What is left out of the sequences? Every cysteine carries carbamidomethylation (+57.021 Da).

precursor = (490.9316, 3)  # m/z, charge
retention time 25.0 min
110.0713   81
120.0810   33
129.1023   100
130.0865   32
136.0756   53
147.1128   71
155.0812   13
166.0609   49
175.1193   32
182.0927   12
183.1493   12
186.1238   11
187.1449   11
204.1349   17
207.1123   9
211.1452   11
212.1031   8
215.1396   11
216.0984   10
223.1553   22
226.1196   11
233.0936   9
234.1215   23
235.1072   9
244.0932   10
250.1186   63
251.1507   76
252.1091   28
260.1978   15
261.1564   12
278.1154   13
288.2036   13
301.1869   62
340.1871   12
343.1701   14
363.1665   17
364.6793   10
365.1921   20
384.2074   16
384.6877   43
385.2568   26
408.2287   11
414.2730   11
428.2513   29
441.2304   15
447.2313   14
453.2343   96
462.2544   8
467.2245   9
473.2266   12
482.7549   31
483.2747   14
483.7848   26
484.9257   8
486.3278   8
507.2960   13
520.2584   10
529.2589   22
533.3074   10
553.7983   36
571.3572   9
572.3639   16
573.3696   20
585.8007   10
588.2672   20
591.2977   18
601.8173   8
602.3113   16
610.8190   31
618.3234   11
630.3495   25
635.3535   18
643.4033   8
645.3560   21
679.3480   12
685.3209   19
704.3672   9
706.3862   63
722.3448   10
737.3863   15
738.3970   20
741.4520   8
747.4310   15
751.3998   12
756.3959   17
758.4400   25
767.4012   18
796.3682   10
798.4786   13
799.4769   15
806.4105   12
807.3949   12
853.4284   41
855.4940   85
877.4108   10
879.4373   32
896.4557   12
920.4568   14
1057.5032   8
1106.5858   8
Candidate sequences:
* IHNPLEHSELPGK 99%
Modified residues: none; Theoretical neutral mass: 1469.7627 Da; Precursor error: +7.0 ppm; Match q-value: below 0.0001; Organism: Mus musculus; Neutral mass: 1469.773 Da; Order not shown by the fragments: P4-L5, S8-E9
Peaks accounted for: 110.0713 (imm H) | 129.1023 (y1-H2O+) | 130.0865 (y1-NH3+) | 147.1128 (y1+) | 186.1238 (y2-H2O+) | 204.1349 (y2+) | 223.1553 (a2+) | 251.1507 (b2+) | 301.1869 (y3+) | 340.1871 (int PLE) | 365.1921 (b3+) | 384.2074 (y7++) | 414.2730 (y4+) | 453.2343 (y12+++) | 467.2245 (int LEHS) | 484.9257 (p-H2O+++) | 520.2584 (b9-H2O++) | 529.2589 (b9++) | 553.7983 (y10++) | 585.8007 (b10++) | 601.8173 (y11-H2O++) | 602.3113 (y11-NH3++) | 610.8190 (y11++) | 630.3495 (y6+) | 679.3480 (y12++) | 704.3672 (b6+) | 767.4012 (y7+) | 896.4557 (y8+) | 1057.5032 (b9+) | 1106.5858 (y10+)

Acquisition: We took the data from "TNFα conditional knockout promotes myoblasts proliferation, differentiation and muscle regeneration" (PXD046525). The material is from Mus musculus. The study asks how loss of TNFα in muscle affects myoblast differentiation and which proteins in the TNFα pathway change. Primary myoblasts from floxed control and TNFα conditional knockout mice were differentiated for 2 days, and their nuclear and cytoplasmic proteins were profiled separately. The sample: material: primary myoblasts; genotype: floxed control (Tnf flox); time: 2 days differentiation; extract: cytoplasmic protein fraction. Proteins were subjected to digestion with trypsin. Instrument used: Orbitrap Exploris 480. Fragmentation used: HCD.